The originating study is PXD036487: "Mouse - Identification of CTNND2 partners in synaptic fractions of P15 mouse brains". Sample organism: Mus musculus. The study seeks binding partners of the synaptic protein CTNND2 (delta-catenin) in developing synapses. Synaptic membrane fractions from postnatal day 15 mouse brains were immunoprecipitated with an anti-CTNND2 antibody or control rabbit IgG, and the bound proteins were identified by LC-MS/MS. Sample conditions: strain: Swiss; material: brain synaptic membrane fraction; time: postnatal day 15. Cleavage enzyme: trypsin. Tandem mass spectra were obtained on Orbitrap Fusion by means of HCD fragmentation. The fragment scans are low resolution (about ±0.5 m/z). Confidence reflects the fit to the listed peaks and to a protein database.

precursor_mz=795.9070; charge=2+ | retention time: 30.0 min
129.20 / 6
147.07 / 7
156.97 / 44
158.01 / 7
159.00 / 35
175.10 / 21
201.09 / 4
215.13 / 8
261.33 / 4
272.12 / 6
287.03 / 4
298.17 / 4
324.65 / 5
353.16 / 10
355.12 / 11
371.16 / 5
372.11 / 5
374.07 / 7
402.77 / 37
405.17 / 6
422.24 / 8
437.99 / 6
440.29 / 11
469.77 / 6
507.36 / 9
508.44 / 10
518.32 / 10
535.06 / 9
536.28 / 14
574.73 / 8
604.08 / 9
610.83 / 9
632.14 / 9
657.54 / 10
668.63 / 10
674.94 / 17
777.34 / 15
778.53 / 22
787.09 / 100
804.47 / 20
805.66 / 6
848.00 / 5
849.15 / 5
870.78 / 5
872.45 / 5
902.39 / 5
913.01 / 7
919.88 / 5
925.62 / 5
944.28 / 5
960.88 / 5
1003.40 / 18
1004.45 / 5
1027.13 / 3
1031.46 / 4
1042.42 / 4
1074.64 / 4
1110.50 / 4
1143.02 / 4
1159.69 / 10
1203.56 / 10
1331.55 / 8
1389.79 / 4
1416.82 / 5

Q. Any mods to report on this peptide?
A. Nope.

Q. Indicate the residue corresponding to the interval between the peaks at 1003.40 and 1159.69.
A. Observed 156.29, residue mass 156.10, matched to arginine (R).

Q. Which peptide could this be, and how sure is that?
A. EIQSITDESRGSIR (very strong)

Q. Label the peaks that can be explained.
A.
787.09,parent-H2O²⁺
156.97,y1-H2O
402.77,y7²⁺
175.10,y1
804.47,y7
1003.40,b9
674.94,y12²⁺
440.29,b4-H2O
1159.69,b10
353.16,b3-H2O
1203.56,y11-NH3
610.83,y11²⁺
1331.55,y12-NH3
215.13,a2
805.66,y7 13C
902.39,y8-NH3
1004.45,b9 13C
371.16,b3
1416.82,b13

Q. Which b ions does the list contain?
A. b3, b9, b10 and b13.